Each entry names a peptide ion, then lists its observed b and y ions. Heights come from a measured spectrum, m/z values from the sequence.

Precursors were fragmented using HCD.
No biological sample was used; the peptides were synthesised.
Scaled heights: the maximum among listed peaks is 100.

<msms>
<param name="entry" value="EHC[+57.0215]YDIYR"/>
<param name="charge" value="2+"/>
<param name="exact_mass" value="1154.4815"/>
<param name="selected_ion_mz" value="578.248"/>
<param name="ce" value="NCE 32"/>
<mzs>175.119 267.109 338.182 427.139 451.266 513.727 566.293 705.230 729.357 818.314 889.387</mzs>
<intensities>11.0 31.0 8.0 8.0 25.0 26.0 18.0 2.0 37.0 1.0 100.0</intensities>
<annotation>"y1" "b2" "y2" "b3" "y3" "y7^2+" "y4" "b5" "y5" "b6" "y6"</annotation>
</msms>

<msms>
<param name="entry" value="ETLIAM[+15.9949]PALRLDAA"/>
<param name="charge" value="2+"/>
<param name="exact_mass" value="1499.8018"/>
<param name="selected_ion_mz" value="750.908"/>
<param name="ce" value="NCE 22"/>
<mzs>161.092 231.098 276.119 344.182 389.203 457.266 487.260 522.779 528.303 545.304 556.810 579.321 635.863 670.866 675.338 706.384 826.478 956.512 973.514 1044.551 1157.635</mzs>
<intensities>4.0 7.0 2.0 34.0 4.0 28.0 6.0 5.0 14.0 19.0 4.0 11.0 15.0 12.0 25.0 16.0 100.0 5.0 37.0 55.0 14.0</intensities>
<annotation>"y2" "b2" "y3" "b3" "y4" "b4" "y9^2+" "y10^2+" "b5" "y5" "b10^2+" "y11^2+" "y12^2+" "b12^2+" "b6" "b13^2+" "y8" "b9" "y9" "y10" "y11"</annotation>
</msms>

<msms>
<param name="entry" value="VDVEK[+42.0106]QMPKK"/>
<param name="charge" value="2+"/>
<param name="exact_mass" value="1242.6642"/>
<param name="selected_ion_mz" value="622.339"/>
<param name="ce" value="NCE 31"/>
<mzs>147.113 215.103 275.208 314.171 372.261 401.236 443.214 465.758 503.301 515.292 572.805 631.360 741.378 801.465 872.418 930.508 1029.576 1144.603</mzs>
<intensities>21.0 62.0 14.0 18.0 90.0 10.0 7.0 21.0 33.0 76.0 48.0 32.0 12.0 76.0 10.0 100.0 56.0 44.0</intensities>
<annotation>"y1" "b2" "y2" "b3" "y3" "y6^2+" "b4" "y7^2+" "y4" "y8^2+" "y9^2+" "y5" "b6" "y6" "b7" "y7" "y8" "y9"</annotation>
</msms>